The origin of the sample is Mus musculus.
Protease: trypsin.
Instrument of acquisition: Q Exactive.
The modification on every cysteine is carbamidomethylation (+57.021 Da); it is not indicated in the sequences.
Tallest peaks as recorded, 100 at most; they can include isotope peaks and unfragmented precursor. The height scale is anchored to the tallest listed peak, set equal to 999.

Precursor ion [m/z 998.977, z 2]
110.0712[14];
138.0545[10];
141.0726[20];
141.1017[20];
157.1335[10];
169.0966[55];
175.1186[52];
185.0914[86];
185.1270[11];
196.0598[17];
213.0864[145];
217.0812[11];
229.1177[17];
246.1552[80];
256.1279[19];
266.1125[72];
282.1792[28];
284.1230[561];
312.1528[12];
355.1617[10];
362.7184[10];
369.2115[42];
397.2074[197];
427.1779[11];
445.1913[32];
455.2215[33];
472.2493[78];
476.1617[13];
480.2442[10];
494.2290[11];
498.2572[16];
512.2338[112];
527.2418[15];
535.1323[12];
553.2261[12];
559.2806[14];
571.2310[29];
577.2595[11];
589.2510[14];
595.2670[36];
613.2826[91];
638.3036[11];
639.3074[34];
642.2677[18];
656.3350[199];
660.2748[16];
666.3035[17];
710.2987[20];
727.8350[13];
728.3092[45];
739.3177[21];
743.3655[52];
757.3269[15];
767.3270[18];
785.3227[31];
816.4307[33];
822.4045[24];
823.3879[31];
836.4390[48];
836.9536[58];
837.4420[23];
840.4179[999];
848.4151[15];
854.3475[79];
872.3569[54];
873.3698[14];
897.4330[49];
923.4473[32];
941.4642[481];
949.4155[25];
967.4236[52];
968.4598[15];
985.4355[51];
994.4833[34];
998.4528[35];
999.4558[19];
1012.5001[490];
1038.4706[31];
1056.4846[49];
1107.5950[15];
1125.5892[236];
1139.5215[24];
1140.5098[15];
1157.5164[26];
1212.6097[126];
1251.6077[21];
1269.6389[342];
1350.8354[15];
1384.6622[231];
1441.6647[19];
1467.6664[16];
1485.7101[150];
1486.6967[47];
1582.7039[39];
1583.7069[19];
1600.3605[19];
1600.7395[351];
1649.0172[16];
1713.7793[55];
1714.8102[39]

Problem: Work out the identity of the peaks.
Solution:
y1 +R	175.1186
y2 +A	246.1552
y4 +PE	472.2493
y5 +S	559.2806
y6 +P	656.3350
y7 +S	743.3655
y8 +P	840.4179
y9 +T	941.4642
y10 +A	1012.5001
y11 +L	1125.5892
y12 +S	1212.6097
y13 +G	1269.6389
y14 +N(deam)	1384.6622
y15 +T	1485.7101
y16 +D	1600.7395
b2 +DP	213.0864
b3 +A	284.1230
b4 +L	397.2074
b5 +D	512.2338
b6 +T	613.2826
b7 +N(deam)	728.3092
b8 +G	785.3227
b9 +S	872.3569
b10 +L	985.4355
b11 +A	1056.4846
b12 +T	1157.5164
y4-NH3	455.2215
y6-NH3	639.3074
y8-H2O	822.4045
y8-NH3	823.3879
y9-H2O	923.4473
y10-H2O	994.4833
y17-H2O++	848.4151
b3-H2O	266.1125
b5-H2O	494.2290
b6-H2O	595.2670
b7-H2O	710.2987
b8-H2O	767.3270
b9-H2O	854.3475
b10-H2O	967.4236
b11-H2O	1038.4706
b12-H2O	1139.5215
b12-NH3	1140.5098
a2	185.0914
a3	256.1279
a4	369.2115
PA-CO internal	141.1017
AL-CO internal	157.1335
PA internal	169.0966
AL internal	185.1270
DT internal	217.0812
LD internal	229.1177
PAL internal	282.1792
LDTN(deam) internal	445.1913
PALDT internal	498.2572

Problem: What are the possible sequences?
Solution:
- DPALDTN(deam)GSLATPSPSPEAR (secure, 99%)

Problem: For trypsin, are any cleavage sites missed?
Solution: No site was missed.

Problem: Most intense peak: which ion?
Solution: At m/z 840.4179 the ion is y8, which denotes the last 8 residues (PSPSPEAR), charge 1+.

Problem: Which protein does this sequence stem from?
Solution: LIM domain-binding protein 3 (Ldb3, Q9JKS4), residues 108 to 127.